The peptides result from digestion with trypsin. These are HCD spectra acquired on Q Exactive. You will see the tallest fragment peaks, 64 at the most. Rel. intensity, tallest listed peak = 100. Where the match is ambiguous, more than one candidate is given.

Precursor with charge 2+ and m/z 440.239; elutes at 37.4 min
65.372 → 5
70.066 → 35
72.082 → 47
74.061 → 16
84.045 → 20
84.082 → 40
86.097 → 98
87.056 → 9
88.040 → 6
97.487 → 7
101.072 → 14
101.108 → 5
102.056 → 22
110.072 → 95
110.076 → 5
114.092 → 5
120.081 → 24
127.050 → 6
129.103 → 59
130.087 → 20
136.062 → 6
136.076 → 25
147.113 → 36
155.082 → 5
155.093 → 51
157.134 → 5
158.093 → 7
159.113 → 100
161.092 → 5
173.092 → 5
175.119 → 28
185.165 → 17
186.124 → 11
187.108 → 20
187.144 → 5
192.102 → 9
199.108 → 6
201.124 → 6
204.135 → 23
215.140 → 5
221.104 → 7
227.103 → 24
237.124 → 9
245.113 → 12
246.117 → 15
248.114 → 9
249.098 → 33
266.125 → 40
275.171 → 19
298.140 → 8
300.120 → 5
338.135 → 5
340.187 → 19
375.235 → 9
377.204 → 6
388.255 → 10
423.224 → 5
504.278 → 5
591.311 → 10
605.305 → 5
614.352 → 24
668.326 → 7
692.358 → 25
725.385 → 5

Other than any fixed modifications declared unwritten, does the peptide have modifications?
No, nothing to report.

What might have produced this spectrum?
1. HQPELAGK: 0.99

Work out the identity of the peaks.
86.10 immonium L/I, 110.07 immonium H, 129.10 y1-H2O, 266.13 b2, 84.08 immonium K-NH3, 147.11 y1, 70.07 immonium P, 249.10 b2-NH3, 614.35 y6, 204.14 y2, 102.06 immonium E, 130.09 y1-NH3, 187.11 y2-NH3, 84.05 immonium E-H2O, 340.19 internal PEL, 275.17 y3, 101.07 immonium Q, 186.12 y2-H2O, 388.26 y4, 248.11 b2-H2O, 605.31 b5, 101.11 immonium K, 725.39 y7-NH3

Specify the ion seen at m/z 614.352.
The signal at m/z 614.352 corresponds to y6, namely the last 6 residues (PELAGK), charge 1+.

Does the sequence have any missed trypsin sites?
No missed sites.